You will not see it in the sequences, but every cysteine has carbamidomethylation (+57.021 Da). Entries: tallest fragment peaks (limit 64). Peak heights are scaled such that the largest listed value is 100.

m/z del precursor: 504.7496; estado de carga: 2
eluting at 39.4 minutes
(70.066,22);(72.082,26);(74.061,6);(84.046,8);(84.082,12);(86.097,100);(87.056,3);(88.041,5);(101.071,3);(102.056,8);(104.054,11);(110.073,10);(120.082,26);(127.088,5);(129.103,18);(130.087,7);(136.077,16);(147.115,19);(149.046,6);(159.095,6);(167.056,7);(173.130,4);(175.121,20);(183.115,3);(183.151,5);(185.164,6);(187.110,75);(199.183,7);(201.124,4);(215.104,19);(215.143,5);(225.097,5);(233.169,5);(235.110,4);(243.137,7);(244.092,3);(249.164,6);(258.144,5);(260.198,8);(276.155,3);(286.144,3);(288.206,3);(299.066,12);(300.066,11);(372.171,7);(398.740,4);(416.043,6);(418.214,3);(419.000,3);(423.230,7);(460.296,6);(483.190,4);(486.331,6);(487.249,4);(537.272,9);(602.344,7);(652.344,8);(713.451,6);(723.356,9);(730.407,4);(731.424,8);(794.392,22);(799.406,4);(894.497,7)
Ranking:
* DVAWNFEK: 99%
Monoisotopic mass: 1007.4712 Da | Mass error: +13.3 ppm | Explained intensity: 44% | Cleavages seen: 6 of 7 | Specificity: one end was not made by the enzyme | Order not shown by the fragments: D1-V2
Fragment assignments: 72.08 (immonium V), 84.05 (immonium E-H2O), 84.08 (immonium K-NH3), 87.06 (immonium N), 88.04 (a1), 102.06 (immonium E), 120.08 (immonium F), 129.10 (y1-H2O), 130.09 (y1-NH3), 147.12 (y1), 159.10 (immonium W), 187.11 (a2), 215.10 (b2), 258.14 (a3), 276.16 (y2), 286.14 (b3), 372.17 (int. AWN), 423.23 (y3), 537.27 (y4), 723.36 (y5), 794.39 (y6)

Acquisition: Source species: Homo sapiens. Sample conditions: strain: HK-2; material: cells. The proteins were cleaved with trypsin. Setup: Q Exactive, HCD.